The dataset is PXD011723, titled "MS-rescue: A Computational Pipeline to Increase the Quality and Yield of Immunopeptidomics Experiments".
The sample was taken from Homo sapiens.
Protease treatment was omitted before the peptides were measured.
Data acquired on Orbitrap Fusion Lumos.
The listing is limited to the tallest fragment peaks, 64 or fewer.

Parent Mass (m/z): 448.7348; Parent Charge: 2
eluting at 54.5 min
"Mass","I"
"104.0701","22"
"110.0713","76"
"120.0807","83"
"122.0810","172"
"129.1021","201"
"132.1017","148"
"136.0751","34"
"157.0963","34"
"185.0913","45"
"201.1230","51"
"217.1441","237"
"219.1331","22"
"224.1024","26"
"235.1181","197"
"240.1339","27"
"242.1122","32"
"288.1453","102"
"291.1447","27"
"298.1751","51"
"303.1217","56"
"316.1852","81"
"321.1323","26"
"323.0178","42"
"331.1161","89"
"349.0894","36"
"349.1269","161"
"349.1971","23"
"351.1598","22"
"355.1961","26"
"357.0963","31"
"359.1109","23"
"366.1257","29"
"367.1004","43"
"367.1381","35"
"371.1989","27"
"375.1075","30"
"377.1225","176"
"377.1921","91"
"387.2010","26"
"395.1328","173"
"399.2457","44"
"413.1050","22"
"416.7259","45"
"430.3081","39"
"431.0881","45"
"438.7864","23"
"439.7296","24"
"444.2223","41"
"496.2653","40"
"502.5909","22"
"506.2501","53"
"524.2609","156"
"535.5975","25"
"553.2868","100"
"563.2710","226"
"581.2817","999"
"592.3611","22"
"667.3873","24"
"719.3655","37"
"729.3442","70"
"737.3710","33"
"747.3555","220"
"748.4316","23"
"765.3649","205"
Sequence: HPAAFGPSL
ID confidence: very strong, 99%
Chemical formula: C42H61N11O11 | Calculated mass: 895.4552 Da | Precursor error: -0.2 ppm | Intensity explained: 61% | Bonds covered: 6 of 8 | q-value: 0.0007 | Protein: Centrosomal protein of 85 kDa (CEP85, Q6P2H3) | Residues: 310-318 | Taxon: Homo sapiens | Neutral mass: 895.455 Da | Order not shown by the fragments: H1-P2
Assigned peaks: b6+ at 581.2817; b6-H2O+ at 563.2710; b8-H2O+ at 747.3555; b8+ at 765.3649; b2+ at 235.1181; b5+ at 524.2609; y1+ at 132.1017; b3-H2O+ at 288.1453; a6+ at 553.2868; b4+ at 377.1921; imm F at 120.0807; y3+ at 316.1852; imm H at 110.0713; b5-H2O+ at 506.2501; y2-H2O+ at 201.1230; y3-H2O+ at 298.1751; internal PS at 185.0913; internal PAAFG at 444.2223; a5+ at 496.2653; internal PS-CO at 157.0963; a8+ at 737.3710; internal GPS at 242.1122; internal PAA at 240.1339; b6++ at 291.1447; internal PAAF at 387.2010; internal GPS-H2O at 224.1024; y4-H2O+ at 355.1961; prec-H2O++ at 439.7296; a4+ at 349.1971; y2+ at 219.1331